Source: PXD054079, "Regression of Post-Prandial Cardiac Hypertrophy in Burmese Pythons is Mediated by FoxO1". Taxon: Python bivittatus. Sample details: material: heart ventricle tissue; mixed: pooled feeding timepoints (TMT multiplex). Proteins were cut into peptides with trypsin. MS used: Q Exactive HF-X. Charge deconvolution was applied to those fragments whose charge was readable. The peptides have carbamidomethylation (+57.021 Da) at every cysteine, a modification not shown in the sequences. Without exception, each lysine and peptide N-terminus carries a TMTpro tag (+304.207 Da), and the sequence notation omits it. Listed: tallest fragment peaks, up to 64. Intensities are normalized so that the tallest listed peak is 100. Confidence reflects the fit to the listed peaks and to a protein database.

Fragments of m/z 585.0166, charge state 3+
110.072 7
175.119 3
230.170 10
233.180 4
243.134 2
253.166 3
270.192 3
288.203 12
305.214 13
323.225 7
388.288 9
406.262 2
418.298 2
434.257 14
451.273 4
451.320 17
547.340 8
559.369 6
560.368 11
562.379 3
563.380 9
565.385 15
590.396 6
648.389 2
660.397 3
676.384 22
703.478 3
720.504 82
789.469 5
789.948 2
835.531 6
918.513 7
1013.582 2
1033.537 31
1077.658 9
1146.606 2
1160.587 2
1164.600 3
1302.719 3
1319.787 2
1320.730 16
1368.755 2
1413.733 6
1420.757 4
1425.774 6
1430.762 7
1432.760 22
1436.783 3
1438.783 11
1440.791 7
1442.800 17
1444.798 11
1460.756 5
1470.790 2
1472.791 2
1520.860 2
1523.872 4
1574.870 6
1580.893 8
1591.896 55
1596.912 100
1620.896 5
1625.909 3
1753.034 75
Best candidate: ELELEDLRK
Match confidence: 99%
Other possibilities: none
Mods: only the fixed ones | Chemical formula: C65[13C]14H135N15[15N]4O24 | Monoisotopic mass: 1752.0278 Da | Intensity explained: 42% | Order not shown by the fragments: L7-R8
Annotated peaks: 305.214 (intact tag); 406.262 (a1); 434.257 (b1); 451.320 (y1); 547.340 (b2); 590.396 (y2-NH3); 648.389 (a3); 660.397 (y8++); 676.384 (b3); 703.478 (y3-NH3); 720.504 (y3); 789.469 (b4); 835.531 (y4); 918.513 (b5); 1033.537 (b6); 1077.658 (y6); 1302.719 (b8); 1319.787 (y8); 1753.034 (precursor)